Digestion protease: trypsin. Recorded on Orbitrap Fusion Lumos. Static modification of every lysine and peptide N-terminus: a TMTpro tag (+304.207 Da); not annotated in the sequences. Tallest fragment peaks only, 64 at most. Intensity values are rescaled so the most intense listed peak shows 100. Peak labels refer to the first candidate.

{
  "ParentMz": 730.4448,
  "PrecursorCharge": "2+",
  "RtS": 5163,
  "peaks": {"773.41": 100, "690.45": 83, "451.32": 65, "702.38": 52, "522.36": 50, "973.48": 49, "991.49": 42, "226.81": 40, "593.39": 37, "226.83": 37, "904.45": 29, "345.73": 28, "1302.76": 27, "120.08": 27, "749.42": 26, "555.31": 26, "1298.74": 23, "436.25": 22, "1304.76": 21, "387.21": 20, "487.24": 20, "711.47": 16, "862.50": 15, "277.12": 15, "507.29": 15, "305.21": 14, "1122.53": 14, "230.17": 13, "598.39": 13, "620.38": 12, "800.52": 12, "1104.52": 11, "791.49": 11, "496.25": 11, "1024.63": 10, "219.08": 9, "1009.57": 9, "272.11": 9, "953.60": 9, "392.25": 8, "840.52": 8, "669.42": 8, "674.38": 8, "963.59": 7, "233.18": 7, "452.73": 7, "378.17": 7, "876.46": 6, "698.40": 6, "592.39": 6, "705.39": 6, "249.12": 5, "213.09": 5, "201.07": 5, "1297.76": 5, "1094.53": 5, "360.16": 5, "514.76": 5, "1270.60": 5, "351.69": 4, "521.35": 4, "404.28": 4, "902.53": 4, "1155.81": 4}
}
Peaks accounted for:
y1	451.32
y2	598.39
y3	711.47
y4	840.52
y5	953.60
y6	1024.63
b1	436.25
b2	507.29
b3	620.38
b4	749.42
b5	862.50
b6	1009.57
Imm-F	120.08
whole tag	305.21
Leading candidate: MALELFK [99%]
Mods: only the fixed ones
Elemental formula: C56[13C]14H116N10[15N]4O16S
Mass error: -1.0 ppm
Bond coverage: 6 of 6
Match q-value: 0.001
Source protein: DNA-directed RNA polymerase subunit beta' (rpoC, Q6MJ10)
Position in protein: 372-378
Protein's organism: Bdellovibrio bacteriovorus
Residues the ladder does not order: none